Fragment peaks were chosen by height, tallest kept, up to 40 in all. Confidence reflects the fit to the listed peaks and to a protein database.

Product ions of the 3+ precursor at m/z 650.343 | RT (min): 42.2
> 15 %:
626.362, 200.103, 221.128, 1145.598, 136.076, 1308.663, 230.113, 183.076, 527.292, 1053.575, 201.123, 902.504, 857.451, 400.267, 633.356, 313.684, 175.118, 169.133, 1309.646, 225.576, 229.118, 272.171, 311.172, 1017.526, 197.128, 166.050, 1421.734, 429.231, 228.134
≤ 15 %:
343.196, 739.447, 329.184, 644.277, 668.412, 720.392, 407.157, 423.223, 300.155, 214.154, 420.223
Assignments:
| m/z | ion |
|---|---|
| 175.118 | y1+ +R |
| 272.171 | y2+ +P |
| 400.267 | y3+ +K |
| 626.362 | y5+ +PE |
| 313.684 | y5++ |
| 739.447 | y6+ +L |
| 902.504 | y7+ +Y |
| 1017.526 | y8+ +D |
| 1145.598 | y10+ +GA |
| 1308.663 | y11+ +Y |
| 1421.734 | y12+ +L |
| 200.103 | b2+ +AQ |
| 183.076 | b2-NH3+ |
| 201.123 | int. VT |
| 228.134 | int. QV |
| 230.113 | int. TQ |
| 311.172 | int. QVT-H2O |
| 329.184 | int. QVT |
| 343.196 | int. TQL |
| 407.157 | int. YGAD |
| 136.076 | imm. Y |
Match: AQVTQLYGADYLPEKPR
Conf.: 99%
Monoisotopic mass: 1948.0054 Da | Bonds covered: 11 of 16 | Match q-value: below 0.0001 | Protein's organism: Streptomyces peucetius | Neutral mass: 1948.007 Da | Residues the ladder does not order: A1-Q2, V3-Q5, G8-A9, P13-E14

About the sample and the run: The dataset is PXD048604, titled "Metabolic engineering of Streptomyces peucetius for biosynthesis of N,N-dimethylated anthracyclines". The sample was sourced from Streptomyces peucetius subsp. caesius. The protease used was trypsin. Precursors were fragmented using HCD; instrument: Q Exactive HF.